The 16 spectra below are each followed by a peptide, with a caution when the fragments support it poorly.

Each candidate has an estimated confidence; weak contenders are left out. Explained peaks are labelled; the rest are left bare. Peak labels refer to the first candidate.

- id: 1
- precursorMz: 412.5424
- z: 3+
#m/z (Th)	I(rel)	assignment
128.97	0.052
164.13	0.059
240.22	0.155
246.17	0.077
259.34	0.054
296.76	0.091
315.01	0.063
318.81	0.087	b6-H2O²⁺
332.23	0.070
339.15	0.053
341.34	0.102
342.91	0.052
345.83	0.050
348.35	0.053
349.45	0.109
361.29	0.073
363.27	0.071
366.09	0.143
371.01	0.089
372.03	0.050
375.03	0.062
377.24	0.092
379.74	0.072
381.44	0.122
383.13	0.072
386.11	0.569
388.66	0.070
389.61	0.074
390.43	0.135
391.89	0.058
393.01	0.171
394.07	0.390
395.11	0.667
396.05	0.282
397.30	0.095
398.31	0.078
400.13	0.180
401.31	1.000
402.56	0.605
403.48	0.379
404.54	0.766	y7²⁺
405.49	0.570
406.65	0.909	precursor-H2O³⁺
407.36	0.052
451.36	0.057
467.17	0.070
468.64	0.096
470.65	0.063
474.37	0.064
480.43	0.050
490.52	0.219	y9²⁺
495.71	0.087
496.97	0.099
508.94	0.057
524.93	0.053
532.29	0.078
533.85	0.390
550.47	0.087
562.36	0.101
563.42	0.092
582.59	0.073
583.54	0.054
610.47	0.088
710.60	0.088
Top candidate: QQGNPENAHLK - low

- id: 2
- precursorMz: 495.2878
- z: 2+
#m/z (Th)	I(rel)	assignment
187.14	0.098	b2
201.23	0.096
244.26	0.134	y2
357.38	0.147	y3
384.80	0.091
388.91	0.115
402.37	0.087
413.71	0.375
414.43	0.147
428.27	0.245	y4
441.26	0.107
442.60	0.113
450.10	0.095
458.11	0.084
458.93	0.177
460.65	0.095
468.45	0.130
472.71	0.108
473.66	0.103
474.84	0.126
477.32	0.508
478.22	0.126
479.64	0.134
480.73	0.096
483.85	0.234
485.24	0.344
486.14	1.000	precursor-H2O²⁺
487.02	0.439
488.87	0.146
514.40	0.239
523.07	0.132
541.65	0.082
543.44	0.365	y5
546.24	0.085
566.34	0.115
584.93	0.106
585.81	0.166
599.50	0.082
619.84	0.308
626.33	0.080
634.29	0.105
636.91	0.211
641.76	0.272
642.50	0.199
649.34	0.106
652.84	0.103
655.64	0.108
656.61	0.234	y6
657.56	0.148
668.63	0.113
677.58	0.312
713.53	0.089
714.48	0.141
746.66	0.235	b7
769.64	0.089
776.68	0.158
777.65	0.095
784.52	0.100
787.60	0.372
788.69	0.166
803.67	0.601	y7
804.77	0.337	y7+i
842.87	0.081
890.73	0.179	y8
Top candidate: VSFIDAIPK - fairly high
Molecular formula: C47H76N10O13; Backbone bonds with an ion: 7 of 8; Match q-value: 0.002

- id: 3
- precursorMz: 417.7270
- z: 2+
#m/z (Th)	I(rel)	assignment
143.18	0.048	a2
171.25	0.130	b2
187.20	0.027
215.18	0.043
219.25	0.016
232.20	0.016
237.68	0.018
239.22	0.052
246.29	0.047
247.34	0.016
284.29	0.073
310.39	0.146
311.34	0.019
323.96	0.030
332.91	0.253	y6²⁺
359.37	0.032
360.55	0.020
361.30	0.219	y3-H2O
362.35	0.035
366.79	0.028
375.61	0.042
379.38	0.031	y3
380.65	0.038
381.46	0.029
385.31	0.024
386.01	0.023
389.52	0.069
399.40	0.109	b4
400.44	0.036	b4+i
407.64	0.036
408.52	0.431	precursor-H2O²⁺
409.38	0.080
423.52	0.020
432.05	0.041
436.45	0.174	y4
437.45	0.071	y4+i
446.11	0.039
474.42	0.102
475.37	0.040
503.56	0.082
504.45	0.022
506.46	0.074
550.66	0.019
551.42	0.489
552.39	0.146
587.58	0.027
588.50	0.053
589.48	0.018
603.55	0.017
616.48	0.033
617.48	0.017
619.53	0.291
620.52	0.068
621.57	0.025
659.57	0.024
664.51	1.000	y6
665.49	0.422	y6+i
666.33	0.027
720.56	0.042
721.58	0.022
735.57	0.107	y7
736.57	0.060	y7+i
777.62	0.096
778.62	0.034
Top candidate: VADLGFGR - low or VALDGFGR - very low

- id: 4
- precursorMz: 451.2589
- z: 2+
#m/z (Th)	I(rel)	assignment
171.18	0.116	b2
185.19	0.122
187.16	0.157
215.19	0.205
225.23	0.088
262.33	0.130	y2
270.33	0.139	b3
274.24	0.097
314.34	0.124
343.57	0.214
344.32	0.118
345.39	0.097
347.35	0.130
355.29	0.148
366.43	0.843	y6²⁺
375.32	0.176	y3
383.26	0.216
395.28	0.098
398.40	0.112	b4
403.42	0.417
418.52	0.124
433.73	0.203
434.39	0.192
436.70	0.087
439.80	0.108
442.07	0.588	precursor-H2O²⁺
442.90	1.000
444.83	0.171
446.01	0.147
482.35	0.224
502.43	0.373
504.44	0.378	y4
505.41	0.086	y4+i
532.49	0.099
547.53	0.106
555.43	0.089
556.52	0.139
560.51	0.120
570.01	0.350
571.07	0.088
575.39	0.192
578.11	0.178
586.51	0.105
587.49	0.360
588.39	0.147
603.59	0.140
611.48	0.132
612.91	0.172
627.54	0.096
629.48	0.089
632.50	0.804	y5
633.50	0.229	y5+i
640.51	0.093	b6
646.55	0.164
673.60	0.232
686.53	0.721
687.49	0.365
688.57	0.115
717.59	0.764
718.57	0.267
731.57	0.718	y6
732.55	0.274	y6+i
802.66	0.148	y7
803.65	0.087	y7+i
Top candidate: VAVQEISR - fairly high
Molecular formula: C38H68N12O13; Backbone bonds with an ion: 6 of 7; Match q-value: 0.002

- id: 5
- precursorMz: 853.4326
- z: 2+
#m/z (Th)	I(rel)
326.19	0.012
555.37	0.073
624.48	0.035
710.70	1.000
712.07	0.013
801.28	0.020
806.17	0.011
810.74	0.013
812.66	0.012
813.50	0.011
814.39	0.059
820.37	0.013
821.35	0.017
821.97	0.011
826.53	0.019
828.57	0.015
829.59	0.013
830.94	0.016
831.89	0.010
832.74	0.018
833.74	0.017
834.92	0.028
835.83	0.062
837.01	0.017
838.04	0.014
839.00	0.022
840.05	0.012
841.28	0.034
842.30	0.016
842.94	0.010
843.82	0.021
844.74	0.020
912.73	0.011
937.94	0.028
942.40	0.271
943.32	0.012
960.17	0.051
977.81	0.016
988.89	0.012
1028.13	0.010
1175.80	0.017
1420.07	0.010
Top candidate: none found

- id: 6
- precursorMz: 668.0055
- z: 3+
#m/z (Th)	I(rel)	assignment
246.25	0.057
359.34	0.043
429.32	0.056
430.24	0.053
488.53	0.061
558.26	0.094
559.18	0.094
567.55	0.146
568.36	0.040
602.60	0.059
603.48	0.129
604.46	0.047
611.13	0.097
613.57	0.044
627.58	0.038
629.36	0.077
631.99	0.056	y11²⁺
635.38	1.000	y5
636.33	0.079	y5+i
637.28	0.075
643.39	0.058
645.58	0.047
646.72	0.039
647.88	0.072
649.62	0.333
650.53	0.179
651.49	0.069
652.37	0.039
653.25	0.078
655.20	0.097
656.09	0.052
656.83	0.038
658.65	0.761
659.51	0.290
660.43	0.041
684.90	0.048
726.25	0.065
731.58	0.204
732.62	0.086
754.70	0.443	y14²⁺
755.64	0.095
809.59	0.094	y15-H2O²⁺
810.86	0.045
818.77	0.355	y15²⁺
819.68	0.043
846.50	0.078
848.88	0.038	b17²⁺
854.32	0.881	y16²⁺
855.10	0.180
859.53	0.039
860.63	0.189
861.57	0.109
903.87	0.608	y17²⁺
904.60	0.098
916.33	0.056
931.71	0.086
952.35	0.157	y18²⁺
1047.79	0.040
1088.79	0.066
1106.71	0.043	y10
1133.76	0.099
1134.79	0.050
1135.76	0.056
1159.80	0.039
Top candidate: VPVAQGSTRPATSDTEVMR - fairly high
Molecular formula: C82H140N26O30S; Backbone bonds with an ion: 9 of 18; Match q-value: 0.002; From protein: Enoyl reductase (ER) domain-containing protein (SELMODRAFT_266960, D8R4H1)

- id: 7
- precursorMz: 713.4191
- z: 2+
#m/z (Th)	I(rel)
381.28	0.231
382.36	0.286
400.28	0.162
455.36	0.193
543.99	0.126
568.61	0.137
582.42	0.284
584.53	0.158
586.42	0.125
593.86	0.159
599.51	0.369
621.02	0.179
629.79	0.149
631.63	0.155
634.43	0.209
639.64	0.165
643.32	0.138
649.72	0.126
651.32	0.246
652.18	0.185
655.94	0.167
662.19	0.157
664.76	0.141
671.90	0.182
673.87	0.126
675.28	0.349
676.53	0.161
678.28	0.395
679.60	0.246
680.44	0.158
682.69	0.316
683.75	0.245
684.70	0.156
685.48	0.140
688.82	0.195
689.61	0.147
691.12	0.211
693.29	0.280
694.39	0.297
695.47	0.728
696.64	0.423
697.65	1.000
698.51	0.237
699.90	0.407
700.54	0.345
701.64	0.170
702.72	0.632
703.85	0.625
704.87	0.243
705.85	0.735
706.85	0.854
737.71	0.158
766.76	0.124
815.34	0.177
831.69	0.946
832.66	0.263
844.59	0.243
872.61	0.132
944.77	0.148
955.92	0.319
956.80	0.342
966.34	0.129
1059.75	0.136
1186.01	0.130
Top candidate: no reliable match

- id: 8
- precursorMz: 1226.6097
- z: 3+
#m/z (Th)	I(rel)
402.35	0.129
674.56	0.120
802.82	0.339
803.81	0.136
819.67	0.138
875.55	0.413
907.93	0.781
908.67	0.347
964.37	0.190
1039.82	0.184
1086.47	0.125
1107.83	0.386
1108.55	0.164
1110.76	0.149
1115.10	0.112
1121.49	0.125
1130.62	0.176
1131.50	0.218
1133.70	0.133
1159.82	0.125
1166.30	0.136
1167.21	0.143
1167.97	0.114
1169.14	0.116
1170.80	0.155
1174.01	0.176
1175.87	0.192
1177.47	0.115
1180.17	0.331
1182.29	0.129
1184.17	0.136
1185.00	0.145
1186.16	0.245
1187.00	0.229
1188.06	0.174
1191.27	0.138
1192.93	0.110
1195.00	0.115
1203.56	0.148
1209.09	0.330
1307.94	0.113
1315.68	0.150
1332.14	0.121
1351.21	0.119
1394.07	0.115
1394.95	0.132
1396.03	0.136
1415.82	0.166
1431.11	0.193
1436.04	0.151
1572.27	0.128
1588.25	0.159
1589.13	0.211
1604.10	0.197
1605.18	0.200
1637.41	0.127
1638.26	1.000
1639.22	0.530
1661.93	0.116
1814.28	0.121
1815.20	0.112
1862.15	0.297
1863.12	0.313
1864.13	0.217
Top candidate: no reliable match

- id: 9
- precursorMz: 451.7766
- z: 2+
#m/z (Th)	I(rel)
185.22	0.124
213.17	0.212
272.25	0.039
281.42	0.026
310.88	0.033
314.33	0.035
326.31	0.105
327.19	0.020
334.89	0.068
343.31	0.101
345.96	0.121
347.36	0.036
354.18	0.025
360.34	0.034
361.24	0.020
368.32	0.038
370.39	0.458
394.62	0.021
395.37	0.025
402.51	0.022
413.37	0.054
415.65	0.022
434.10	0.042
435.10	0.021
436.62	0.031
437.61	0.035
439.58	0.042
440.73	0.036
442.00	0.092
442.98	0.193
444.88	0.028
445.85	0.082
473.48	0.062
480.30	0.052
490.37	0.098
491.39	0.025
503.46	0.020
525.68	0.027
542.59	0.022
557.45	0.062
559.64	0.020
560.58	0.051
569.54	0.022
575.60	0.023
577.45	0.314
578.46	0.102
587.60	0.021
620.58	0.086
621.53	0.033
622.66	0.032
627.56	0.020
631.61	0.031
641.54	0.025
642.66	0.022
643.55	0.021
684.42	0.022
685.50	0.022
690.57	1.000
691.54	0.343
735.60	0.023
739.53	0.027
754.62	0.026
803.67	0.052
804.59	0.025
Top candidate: no reliable match

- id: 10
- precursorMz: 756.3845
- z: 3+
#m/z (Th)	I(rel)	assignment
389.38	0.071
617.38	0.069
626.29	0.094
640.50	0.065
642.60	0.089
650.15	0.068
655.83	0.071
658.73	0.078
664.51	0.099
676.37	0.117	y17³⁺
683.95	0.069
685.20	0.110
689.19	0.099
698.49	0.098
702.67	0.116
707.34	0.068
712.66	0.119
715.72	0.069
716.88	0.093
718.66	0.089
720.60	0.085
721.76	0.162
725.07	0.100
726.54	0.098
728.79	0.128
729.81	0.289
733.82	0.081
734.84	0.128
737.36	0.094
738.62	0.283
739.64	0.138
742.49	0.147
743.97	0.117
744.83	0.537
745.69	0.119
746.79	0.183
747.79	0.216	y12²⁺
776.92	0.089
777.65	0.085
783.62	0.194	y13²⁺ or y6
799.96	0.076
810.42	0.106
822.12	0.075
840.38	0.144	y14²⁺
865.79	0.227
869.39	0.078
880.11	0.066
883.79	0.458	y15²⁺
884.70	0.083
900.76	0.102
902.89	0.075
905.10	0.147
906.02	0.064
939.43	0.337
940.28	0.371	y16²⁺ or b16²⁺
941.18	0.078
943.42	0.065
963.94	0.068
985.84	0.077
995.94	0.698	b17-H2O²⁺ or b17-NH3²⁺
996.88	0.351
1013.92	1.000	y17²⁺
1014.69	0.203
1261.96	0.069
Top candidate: LQFLSIASM[Oxidation]NLSYHQEEIK - medium

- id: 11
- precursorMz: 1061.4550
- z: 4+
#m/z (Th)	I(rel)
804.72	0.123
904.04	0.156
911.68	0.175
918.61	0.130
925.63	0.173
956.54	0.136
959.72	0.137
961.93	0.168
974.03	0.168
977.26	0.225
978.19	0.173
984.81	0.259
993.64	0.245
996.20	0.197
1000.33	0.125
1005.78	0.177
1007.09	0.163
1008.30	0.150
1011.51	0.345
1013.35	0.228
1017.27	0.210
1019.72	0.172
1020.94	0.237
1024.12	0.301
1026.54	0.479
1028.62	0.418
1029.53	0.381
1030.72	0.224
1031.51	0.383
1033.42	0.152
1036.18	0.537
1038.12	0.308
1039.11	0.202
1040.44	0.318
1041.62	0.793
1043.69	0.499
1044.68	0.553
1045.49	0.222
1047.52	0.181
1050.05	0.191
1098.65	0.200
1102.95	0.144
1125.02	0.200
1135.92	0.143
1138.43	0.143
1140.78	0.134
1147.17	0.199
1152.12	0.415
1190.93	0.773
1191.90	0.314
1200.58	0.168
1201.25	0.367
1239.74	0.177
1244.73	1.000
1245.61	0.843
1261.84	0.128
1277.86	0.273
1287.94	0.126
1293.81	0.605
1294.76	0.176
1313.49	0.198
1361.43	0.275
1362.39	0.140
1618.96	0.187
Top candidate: not identified

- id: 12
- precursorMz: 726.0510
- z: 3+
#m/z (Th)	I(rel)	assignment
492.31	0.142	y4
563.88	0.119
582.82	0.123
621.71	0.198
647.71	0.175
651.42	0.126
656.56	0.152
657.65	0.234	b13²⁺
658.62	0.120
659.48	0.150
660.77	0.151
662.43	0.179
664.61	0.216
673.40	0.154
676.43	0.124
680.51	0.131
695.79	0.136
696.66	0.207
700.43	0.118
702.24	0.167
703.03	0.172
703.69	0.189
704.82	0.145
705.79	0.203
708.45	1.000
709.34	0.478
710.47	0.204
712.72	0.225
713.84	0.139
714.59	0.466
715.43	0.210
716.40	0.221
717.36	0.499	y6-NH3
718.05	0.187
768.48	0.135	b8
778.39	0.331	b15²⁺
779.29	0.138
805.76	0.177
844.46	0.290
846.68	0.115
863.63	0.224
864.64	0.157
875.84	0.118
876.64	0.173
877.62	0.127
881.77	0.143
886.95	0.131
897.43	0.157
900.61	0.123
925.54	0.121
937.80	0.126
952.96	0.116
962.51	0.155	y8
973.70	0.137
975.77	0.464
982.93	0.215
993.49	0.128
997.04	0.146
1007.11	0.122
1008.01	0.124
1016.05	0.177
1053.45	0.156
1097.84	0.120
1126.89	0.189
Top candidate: IVTNIVGALADFVEIESEEK - medium

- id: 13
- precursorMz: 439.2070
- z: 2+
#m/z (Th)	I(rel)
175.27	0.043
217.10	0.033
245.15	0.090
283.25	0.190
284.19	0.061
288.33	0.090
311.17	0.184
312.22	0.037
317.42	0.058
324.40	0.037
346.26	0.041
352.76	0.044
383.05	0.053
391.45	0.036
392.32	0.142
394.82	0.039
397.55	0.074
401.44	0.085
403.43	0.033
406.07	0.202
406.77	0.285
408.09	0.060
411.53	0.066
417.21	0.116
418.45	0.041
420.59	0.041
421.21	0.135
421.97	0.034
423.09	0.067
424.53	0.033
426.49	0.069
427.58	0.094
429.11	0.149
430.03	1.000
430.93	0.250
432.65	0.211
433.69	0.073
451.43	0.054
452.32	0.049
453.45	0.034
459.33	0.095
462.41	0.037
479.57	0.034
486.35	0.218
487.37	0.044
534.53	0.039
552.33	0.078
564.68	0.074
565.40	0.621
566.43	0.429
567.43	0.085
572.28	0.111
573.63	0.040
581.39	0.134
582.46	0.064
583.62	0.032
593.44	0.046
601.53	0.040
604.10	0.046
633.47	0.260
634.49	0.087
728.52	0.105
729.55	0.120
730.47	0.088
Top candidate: unassigned

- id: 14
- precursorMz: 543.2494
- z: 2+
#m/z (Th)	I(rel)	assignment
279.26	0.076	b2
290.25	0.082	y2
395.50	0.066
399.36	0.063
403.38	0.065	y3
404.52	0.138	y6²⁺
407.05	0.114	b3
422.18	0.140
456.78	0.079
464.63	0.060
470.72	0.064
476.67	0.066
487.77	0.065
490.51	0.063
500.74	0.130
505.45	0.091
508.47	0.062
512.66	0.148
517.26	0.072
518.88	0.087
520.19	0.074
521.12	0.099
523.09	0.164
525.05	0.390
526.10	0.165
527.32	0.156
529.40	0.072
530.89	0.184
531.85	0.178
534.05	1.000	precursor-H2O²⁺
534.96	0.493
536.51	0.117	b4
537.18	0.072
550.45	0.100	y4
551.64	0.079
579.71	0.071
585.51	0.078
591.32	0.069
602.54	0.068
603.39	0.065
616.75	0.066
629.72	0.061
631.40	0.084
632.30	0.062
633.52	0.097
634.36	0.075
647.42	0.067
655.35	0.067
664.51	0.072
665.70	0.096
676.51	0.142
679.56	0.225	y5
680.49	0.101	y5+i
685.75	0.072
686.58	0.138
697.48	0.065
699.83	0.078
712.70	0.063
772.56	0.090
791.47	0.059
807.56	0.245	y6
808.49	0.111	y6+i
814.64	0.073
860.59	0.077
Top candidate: DYQEFLDR - low

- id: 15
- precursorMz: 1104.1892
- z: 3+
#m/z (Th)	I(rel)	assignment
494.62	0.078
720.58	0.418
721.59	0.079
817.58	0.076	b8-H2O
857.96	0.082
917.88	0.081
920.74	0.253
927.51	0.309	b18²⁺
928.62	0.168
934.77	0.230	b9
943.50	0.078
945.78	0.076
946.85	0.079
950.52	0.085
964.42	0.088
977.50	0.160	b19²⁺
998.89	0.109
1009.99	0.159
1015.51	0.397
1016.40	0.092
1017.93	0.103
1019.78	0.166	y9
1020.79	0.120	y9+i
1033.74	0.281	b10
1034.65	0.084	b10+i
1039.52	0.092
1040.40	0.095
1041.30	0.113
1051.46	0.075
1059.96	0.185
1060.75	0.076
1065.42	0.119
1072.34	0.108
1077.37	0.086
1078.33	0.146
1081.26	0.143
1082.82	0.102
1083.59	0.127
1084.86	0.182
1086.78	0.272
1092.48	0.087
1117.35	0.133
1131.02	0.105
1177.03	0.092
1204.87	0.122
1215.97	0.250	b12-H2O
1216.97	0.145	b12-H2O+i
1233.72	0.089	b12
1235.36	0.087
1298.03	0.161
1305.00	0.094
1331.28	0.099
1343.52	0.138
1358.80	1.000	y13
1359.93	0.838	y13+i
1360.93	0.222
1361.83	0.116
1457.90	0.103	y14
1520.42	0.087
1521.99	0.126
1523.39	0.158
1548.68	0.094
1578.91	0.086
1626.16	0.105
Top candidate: TFLTSDAVVVSIPEPEPAVPAGNPM[Oxidation]DNSGYGY - low

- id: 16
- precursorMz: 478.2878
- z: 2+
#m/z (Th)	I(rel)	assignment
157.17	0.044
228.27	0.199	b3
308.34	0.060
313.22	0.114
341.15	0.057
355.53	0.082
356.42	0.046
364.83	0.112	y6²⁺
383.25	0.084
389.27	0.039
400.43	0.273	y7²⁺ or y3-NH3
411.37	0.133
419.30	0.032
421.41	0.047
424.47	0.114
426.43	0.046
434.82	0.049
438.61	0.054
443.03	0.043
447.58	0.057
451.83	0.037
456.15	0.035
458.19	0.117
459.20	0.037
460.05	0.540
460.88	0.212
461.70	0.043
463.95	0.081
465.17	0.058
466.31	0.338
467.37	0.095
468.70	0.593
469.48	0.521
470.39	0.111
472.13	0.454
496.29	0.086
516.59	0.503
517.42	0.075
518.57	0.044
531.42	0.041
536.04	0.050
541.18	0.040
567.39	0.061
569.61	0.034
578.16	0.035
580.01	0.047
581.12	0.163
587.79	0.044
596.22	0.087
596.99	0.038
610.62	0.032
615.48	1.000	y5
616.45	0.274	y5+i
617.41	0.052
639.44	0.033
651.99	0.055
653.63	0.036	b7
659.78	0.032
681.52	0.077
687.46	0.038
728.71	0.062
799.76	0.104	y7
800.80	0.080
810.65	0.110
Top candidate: GVALPTNKR - low

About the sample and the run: The sample material stems from Selaginella moellendorffii. Digestion: trypsin. MS instrument: Orbitrap Fusion Lumos. Expect fragment mass errors of up to 0.5 m/z.